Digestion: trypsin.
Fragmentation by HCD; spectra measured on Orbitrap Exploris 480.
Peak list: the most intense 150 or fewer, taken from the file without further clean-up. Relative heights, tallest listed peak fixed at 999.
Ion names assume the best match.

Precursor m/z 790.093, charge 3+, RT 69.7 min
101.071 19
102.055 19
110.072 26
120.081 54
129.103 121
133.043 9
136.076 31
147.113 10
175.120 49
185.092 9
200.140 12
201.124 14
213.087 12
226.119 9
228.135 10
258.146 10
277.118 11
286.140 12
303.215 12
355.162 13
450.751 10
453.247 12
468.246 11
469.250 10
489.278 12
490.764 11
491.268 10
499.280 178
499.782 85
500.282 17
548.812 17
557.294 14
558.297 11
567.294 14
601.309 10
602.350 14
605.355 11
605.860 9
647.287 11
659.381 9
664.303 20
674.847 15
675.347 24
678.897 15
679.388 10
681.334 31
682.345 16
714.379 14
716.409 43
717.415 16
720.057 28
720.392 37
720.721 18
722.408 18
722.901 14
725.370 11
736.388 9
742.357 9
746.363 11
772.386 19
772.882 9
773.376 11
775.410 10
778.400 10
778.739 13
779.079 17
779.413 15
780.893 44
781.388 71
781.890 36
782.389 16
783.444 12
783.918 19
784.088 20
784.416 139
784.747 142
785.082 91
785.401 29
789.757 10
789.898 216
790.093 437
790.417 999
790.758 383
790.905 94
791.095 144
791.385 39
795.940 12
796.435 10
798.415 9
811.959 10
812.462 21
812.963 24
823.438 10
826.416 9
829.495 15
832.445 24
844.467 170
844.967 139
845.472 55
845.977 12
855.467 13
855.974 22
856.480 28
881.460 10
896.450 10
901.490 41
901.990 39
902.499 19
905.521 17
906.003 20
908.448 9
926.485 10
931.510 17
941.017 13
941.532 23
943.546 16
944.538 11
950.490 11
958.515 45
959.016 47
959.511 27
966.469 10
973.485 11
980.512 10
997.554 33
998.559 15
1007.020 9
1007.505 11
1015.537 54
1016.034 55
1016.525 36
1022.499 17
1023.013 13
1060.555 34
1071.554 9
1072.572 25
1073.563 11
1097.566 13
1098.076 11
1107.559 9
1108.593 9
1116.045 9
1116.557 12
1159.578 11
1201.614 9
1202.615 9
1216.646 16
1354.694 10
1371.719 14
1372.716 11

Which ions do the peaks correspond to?
  175.120 y1 +R
  675.347 y5
  450.751 y7²⁺ +PK
  997.554 y8 +P
  499.280 y8²⁺
  548.812 y9²⁺ +V
  605.355 y10²⁺ +L
  678.897 y11²⁺ +F
  722.408 y12²⁺ +S
  795.940 y13²⁺ +F
  844.467 y14²⁺ +P
  901.490 y15²⁺ +N
  958.515 y16²⁺ +N
  1015.537 y17²⁺ +N
  720.057 y18³⁺ +K
  453.247 b4
  567.294 b5 +N
  681.334 b6 +N
  778.400 b7 +P
  1371.719 b12
  1097.566 b19²⁺
  980.512 y8-NH3
  490.764 y8-NH3²⁺
  1007.020 y17-NH3²⁺
  664.303 b6-NH3
  1354.694 b12-NH3
  784.088 prec-H2O³⁺
  784.416 prec-NH3³⁺
  790.093 prec³⁺
  258.146 KE internal
  101.071 Imm-Q
  102.055 Imm-E
  120.081 Imm-F
  491.268 y8-NH3²⁺ isotope
  499.782 y8²⁺ isotope
  500.282 y8²⁺ 2nd isotope
  605.860 y10²⁺ isotope
  720.392 y18³⁺ isotope
  720.721 y18³⁺ 2nd isotope
  784.747 prec-NH3³⁺ isotope
  785.082 prec-NH3³⁺ 2nd isotope
  796.435 y13²⁺ isotope
  844.967 y14²⁺ isotope
  845.472 y14²⁺ 2nd isotope
  845.977 y14²⁺ 3rd isotope
  901.990 y15²⁺ isotope
  902.499 y15²⁺ 2nd isotope
  959.016 y16²⁺ isotope
  959.511 y16²⁺ 2nd isotope
  998.559 y8 isotope
  1016.034 y17²⁺ isotope
  1098.076 b19²⁺ isotope
  1372.716 b12 isotope

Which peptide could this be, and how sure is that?
#1 [Gln->pyro-Glu]-QVKNNNPFSFLVPPKESQRR (confidence 0.99)